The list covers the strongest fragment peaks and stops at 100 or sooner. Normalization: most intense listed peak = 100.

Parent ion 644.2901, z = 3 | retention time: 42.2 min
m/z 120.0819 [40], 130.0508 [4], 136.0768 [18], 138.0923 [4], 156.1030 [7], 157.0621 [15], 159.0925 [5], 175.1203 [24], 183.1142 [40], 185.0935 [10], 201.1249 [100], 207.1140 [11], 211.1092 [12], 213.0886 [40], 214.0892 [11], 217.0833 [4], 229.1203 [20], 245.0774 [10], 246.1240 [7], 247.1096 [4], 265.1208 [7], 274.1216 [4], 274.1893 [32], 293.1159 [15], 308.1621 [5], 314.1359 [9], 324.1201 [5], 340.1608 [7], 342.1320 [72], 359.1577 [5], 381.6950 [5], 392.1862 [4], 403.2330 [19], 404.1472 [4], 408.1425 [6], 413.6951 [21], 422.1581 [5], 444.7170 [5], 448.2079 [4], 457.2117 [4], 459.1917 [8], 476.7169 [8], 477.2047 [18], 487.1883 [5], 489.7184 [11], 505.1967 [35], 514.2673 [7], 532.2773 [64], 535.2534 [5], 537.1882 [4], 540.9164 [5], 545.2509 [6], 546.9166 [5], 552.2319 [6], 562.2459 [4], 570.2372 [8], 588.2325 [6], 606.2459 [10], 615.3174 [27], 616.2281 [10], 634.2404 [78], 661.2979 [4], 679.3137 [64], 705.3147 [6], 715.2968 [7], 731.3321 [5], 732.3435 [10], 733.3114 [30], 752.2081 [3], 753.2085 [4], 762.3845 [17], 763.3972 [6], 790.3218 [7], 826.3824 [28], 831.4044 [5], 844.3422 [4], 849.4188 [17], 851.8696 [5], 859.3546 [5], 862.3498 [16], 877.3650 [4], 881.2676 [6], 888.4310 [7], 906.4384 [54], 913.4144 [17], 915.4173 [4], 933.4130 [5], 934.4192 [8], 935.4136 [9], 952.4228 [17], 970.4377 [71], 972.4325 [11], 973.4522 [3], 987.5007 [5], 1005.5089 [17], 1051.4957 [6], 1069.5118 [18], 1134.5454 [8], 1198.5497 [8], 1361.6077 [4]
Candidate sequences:
- EVPDEYEVGSFM[Oxidation]EEVR	confident, 99%
Modified residues: oxidation on M12
Elemental formula: C83H123N19O32S
Precursor error: +9.4 ppm
Matched intensity: 79%
From protein: Dickkopf-related protein 3 (DKK3, Q9UBP4)
Species: Homo sapiens
Annotated peaks: immonium F = 120.0819 | immonium Y = 136.0768 | y1 = 175.1203 | int PD-CO = 185.0935 | a2 = 201.1249 | b2-H2O = 211.1092 | int PD = 213.0886 | int DE-CO = 217.0833 | b2 = 229.1203 | int DE = 245.0774 | int EY-CO = 265.1208 | y2 = 274.1893 | int EY = 293.1159 | b3-H2O = 308.1621 | int PDE-H2O = 324.1201 | y5²⁺ = 340.1608 | int PDE = 342.1320 | y6-CH4SO²⁺ = 381.6950 | int YEV = 392.1862 | y3 = 403.2330 | int EYE-H2O = 404.1472 | int DEY = 408.1425 | y6²⁺ = 413.6951 | int EYE = 422.1581 | y7-H2O²⁺ = 448.2079 | y7²⁺ = 457.2117 | y8-H2O²⁺ = 476.7169 | y8-NH3²⁺ = 477.2047 | int PDEY = 505.1967 | y4-H2O = 514.2673 | y4 = 532.2773 | y9²⁺ = 535.2534 | int DEYE = 537.1882 | b5-H2O = 552.2319 | y5-CH4SO = 615.3174 | int PDEYE = 634.2404 | y5-H2O = 661.2979 | y5 = 679.3137 | a6 = 705.3147 | b6-H2O = 715.2968 | b6 = 733.3114 | y6-CH4SO = 762.3845 | y6 = 826.3824 | b7-H2O = 844.3422 | y7-CH4SO = 849.4188 | y14²⁺ = 851.8696 | b7 = 862.3498 | y8-CH4SO = 906.4384 | y7 = 913.4144 | y8-H2O = 952.4228 | y8 = 970.4377 | y9-CH4SO = 1005.5089 | y9-H2O = 1051.4957 | y9 = 1069.5118 | y10-CH4SO = 1134.5454 | y10 = 1198.5497 | y11 = 1361.6077

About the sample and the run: The sample derives from Homo sapiens. Proteolysis: trypsin. Frag. method: HCD.